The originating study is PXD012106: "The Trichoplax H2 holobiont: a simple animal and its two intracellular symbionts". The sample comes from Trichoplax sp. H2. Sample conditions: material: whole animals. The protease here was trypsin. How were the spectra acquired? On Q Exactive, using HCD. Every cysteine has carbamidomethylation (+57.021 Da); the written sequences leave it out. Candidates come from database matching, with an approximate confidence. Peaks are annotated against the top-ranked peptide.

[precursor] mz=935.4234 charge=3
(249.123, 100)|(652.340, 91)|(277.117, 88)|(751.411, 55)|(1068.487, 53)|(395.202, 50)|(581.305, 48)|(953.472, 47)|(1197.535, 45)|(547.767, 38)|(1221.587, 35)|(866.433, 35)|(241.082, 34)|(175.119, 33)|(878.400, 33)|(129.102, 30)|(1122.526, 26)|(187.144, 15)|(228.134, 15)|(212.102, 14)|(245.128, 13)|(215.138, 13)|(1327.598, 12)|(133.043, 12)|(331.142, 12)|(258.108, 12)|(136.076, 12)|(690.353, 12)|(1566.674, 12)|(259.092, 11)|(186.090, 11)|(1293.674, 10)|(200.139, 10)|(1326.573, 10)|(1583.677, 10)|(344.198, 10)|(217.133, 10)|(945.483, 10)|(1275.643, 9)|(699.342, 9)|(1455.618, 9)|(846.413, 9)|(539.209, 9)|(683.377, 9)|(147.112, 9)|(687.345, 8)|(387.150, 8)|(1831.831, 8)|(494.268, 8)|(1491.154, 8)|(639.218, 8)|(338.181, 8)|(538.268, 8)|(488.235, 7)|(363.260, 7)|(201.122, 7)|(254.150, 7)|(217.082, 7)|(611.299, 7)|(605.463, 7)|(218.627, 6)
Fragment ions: 175.119 y1+; 338.181 y2+; 395.202 y3+; 494.268 y4+; 581.305 y5+; 652.340 y6+; 751.411 y7+; 866.433 y8+; 953.472 y9+; 1068.487 y10+; 1197.535 y11+; 1326.573 y12+; 1455.618 y13+; 1583.677 y14+; 277.117 b2+; 539.209 b4+; 878.400 b7+; 488.235 b8++; 1122.526 b9+; 1221.587 b10+; 611.299 b10++; 1566.674 y14-NH3+; 249.123 a2+; 200.139 internal VQ-CO; 212.102 internal PN; 217.133 internal PF-CO; 228.134 internal VQ; 241.082 internal EE-H2O; 245.128 internal PF; 258.108 internal QE; 259.092 internal EE; 344.198 internal PFV; 387.150 internal QEE; 136.076 Imm-Y
Best hit: FEFDKPNPFVQEEEDSDVASVGYR, secure
Mods: none
Formula: C125H178N30O44
Theoretical neutral mass: 2803.2613 Da
Mass error: -4.6 ppm
Matched intensity: 76%
Cleavages seen: 19 of 23
Protein match: Eukaryotic translation initiation factor 3 subunit D (TRIADDRAFT_20515, B3RPZ1)
Precursor neutral mass: 2803.248 Da
Residues the ladder does not order: F1-E2, F3-D4, K5-N7